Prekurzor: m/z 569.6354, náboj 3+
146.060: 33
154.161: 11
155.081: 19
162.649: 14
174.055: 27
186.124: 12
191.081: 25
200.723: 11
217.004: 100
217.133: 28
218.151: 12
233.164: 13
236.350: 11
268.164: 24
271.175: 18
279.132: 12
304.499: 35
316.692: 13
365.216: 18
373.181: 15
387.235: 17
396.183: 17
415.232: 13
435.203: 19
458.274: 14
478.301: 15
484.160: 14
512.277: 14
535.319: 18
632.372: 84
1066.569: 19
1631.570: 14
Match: SSWSLSPSRSRSLTR (60%)
Neutral mass: 1705.884 Da
Fragment annotation: y3-H2O²⁺ at 186.124, y5²⁺ at 316.692, y4-H2O at 458.274, y5 at 632.372

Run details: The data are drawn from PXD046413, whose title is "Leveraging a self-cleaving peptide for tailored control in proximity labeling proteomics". The origin of the sample is Homo sapiens. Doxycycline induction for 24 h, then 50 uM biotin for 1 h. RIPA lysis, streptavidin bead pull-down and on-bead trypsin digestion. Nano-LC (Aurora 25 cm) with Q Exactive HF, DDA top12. Experimental condition: material: cells; extract: streptavidin pull-down of biotinylated proteins. Proteolytic enzyme: trypsin. Tandem mass spectra were obtained on Q Exactive HF. Fragment m/z values are singly charged equivalents where a charge could be assigned, and as recorded otherwise.